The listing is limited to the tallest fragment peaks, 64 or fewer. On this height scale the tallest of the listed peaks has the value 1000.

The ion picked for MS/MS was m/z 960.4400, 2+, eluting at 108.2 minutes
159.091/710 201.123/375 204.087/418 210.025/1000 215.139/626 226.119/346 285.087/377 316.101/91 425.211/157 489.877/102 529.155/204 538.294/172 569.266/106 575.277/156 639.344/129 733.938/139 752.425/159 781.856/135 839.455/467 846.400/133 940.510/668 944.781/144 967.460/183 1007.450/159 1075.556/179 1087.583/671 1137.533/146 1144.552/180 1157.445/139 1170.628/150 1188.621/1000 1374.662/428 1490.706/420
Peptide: WDEDGETFTSLTLYSR (secure)
Error: +3.6 ppm
Cleavages seen: 9 of 15
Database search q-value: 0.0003
Precursor neutral mass: 1918.865 Da
Residues the ladder does not order: W1-D4, G5-E6, Y14-R16
Fragment matches: {"W immonium": 159.091, "internal SL": 201.123, "internal LT": 215.139, "y3": 425.211, "y4": 538.294, "y5": 639.344, "y6": 752.425, "y7": 839.455, "y8": 940.510, "y9": 1087.583, "y10": 1188.621, "y12": 1374.662}

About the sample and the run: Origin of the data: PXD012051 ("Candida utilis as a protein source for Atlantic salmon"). The origin of the sample is Salmo salar. Proteins were digested with trypsin. Acquisition was done on Q Exactive.